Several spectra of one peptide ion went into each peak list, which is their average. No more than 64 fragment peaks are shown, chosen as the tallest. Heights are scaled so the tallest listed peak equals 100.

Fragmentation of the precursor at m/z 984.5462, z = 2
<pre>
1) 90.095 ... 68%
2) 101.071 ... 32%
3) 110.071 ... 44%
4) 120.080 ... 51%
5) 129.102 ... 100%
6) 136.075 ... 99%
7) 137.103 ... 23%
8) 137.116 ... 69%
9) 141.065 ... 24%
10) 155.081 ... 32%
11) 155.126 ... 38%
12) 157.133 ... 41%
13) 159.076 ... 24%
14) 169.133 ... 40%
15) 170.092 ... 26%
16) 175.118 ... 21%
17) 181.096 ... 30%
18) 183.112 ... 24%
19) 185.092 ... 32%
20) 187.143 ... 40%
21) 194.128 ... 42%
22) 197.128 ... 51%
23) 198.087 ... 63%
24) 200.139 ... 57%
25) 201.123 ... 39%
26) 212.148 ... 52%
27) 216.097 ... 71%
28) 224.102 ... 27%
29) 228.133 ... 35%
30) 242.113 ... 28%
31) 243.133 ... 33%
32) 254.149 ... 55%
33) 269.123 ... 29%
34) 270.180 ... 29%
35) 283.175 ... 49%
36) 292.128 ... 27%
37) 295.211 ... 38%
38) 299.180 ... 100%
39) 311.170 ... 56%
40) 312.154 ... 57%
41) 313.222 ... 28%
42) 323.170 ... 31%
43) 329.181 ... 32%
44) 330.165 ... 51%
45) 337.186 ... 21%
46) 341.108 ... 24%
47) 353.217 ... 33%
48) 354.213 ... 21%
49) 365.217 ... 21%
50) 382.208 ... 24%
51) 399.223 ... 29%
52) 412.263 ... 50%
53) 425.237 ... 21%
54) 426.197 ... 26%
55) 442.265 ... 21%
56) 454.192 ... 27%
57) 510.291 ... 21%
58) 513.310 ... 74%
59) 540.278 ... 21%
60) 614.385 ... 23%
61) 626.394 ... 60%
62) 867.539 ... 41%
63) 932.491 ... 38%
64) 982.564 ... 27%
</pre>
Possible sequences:
1. GGTLAGTTTLNNGAILTLSGK[Label:13C(6)15N(2)]	90%
Chemical formula: C77[13C]6H146N22[15N]2O30; Species: Escherichia coli; Order taken from the database: G1-T3, A5-N12, G13-I15
Fragment assignments: y_1 +K[Label:13C(6)15N(2)] = 155.126, y_2 +G = 212.148, y_3 +S = 299.180, y_4 +L = 412.263, y_5 +T = 513.310, y_6 +L = 626.394, y_9 +GAI = 867.539, b_3 +GGT = 216.097, b_4 +L = 329.181, y_1-H2O = 137.116, b_3-H2O = 198.087, b_4-H2O = 311.170, b_5-H2O = 382.208, b_7-H2O = 540.278

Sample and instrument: The sample derives from Escherichia coli. Fragmentation was carried out by HCD.